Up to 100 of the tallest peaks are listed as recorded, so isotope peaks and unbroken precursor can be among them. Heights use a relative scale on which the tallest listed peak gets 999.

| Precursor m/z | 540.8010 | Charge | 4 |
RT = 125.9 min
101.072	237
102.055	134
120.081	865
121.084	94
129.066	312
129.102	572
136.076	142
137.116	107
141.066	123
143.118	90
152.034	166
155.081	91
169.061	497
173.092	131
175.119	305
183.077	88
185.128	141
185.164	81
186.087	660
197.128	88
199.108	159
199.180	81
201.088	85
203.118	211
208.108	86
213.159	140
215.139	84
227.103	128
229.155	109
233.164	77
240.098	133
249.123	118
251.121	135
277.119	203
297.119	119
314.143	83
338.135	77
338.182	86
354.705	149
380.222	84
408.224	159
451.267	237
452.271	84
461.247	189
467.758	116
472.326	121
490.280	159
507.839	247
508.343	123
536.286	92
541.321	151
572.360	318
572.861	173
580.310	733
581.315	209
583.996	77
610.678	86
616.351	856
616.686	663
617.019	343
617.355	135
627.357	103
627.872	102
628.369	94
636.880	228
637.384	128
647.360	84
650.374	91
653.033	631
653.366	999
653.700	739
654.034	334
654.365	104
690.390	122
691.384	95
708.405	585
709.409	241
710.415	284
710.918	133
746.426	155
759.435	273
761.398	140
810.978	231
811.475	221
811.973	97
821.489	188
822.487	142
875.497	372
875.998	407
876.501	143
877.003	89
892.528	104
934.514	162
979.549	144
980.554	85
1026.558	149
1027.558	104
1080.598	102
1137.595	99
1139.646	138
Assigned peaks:
175.119: y1
338.182: y2
451.267: y3
580.310: y4
708.405: y5
354.705: y5(2+)
821.489: y6
892.528: y7
979.549: y8
490.280: y8(2+)
810.978: y14(2+)
875.497: y15(2+)
583.996: y15(3+)
616.351: y16(3+)
186.087: b2
314.143: b3
690.390: y5-H2O
691.384: y5-NH3
169.061: b2-NH3
297.119: b3-NH3
1080.598: p(2+)
101.072: imm(Q)
102.055: imm(E)
136.076: imm(Y)
452.271: y3 M+1
581.315: y4 M+1
616.686: y16(3+) M+1
617.019: y16(3+) M+2
617.355: y16(3+) M+3
709.409: y5 M+1
811.475: y14(2+) M+1
811.973: y14(2+) M+2
822.487: y6 M+1
875.998: y15(2+) M+1
876.501: y15(2+) M+2
877.003: y15(2+) M+3
980.554: y8 M+1
Top candidate: GQQPEAIRTVTSALKELYR, probability 0.99
Modifications: none; Error: +2.3 ppm; Matched intensity: 44%; Backbone bonds with an ion: 12 of 18; From protein: EH domain-containing protein 2 (EHD2, Q9NZN4); Protein's organism: Homo sapiens; Precursor neutral mass: 2159.175 Da

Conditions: The sample comes from Homo sapiens. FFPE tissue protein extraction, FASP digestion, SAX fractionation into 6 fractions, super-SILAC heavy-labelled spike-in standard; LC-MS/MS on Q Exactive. Sample conditions: material: prostate tissue, FFPE radical prostatectomy; extract: whole cell protein extract, FASP digest; method: super-SILAC spike-in, SAX fractionation, Q Exactive. The digestion used trypsin. Precursors were fragmented using HCD.